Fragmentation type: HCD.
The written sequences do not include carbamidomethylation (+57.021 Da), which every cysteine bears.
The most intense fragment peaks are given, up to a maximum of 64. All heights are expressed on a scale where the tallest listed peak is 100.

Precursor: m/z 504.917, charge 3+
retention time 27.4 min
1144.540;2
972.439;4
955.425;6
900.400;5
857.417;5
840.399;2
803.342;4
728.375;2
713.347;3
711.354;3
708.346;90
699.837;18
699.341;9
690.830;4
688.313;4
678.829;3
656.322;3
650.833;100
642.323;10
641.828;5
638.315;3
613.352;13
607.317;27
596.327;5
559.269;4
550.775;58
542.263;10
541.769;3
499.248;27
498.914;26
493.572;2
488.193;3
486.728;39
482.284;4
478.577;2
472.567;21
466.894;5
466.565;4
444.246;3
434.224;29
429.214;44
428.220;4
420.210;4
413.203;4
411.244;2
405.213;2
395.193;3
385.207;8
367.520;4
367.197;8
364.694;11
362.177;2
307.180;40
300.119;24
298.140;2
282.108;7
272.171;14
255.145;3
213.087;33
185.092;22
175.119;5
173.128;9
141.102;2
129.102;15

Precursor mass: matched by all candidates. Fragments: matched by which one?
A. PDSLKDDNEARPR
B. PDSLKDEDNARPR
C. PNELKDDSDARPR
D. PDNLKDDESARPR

Answer: B

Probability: 0.99
Assignments: 175.119 (y1) | 185.092 (a2) | 213.087 (b2) | 255.145 (y2-17) | 272.171 (y2) | 282.108 (b3-18) | 300.119 (b3) | 307.180 (y5^2) | 364.694 (y6^2) | 385.207 (a4) | 395.193 (b4-18) | 405.213 (y10^3) | 411.244 (y3-17) | 413.203 (b4) | 420.210 (y7-18^2) | 429.214 (y7^2) | 434.224 (y11^3) | 444.246 (int DSLK) | 472.567 (y12^3) | 482.284 (y4-17) | 486.728 (y8^2) | 498.914 (prec-18^3) | 499.248 (prec-18^3 iso1) | 541.769 (y9-18^2) | 542.263 (y9-17^2) | 550.775 (y9^2) | 596.327 (y5-17) | 607.317 (y10^2) | 613.352 (y5) | 638.315 (b6-18) | 641.828 (y11-18^2) | 642.323 (y11-17^2) | 650.833 (y11^2) | 656.322 (b6) | 699.341 (y12-18^2) | 699.837 (y12-17^2) | 708.346 (y12^2) | 711.354 (y6-17) | 728.375 (y6) | 840.399 (y7-17) | 857.417 (y7) | 900.400 (b8) | 955.425 (y8-17) | 972.439 (y8)